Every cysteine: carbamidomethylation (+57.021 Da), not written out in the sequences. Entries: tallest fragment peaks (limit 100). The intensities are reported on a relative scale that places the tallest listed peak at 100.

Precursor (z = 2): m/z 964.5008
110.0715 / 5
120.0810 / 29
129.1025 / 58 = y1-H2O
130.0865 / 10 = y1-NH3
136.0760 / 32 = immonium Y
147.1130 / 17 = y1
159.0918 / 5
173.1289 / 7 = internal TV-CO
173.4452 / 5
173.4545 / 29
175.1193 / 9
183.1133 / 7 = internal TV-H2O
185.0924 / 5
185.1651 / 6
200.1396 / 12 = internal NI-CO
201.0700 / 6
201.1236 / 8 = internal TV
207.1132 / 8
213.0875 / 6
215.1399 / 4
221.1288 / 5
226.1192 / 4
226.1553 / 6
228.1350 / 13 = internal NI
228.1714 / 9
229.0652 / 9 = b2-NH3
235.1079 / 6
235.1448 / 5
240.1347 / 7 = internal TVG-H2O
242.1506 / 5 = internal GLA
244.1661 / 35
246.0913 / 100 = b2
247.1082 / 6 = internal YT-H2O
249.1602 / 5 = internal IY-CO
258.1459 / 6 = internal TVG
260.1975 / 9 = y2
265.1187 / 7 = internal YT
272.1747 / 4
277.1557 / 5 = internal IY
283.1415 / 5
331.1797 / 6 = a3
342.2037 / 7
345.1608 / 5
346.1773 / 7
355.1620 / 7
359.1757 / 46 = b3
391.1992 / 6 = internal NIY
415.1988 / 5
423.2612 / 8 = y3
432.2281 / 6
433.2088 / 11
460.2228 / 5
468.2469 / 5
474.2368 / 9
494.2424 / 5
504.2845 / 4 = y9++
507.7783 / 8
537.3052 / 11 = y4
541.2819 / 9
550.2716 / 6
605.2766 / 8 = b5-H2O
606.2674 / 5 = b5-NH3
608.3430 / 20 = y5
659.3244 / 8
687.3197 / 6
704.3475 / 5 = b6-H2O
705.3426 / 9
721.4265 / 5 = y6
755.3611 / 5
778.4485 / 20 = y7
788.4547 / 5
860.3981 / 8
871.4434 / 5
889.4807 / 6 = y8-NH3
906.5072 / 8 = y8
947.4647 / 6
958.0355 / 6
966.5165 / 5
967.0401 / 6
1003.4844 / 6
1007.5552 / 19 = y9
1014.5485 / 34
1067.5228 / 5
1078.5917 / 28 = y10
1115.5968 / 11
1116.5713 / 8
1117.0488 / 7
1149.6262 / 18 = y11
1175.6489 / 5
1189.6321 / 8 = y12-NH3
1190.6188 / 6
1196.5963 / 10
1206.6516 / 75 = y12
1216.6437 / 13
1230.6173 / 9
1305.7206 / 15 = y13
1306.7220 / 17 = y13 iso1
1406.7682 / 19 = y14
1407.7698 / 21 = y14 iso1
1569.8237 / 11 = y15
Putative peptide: MNIYTVGAATQGLANYLK
Certainty: very strong
Formula: C86H138N22O26S; Calculated monoisotopic mass: 1926.9873 Da; Precursor mass error: -0.1 ppm; Matched intensity: 60%; Bond coverage: 16 of 17; Residues whose order the peaks leave open: M1-N2

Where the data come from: Conditions of this sample: organism: mouse cecal microbiota; treatment: 100% U-13C glucose labelling; medium: deoxygenated M9 medium with 0.3 g/L sodium thioglycolate; setting: anaerobic incubation. Digestion protease: trypsin. Run on Orbitrap Fusion Lumos, fragmented with HCD.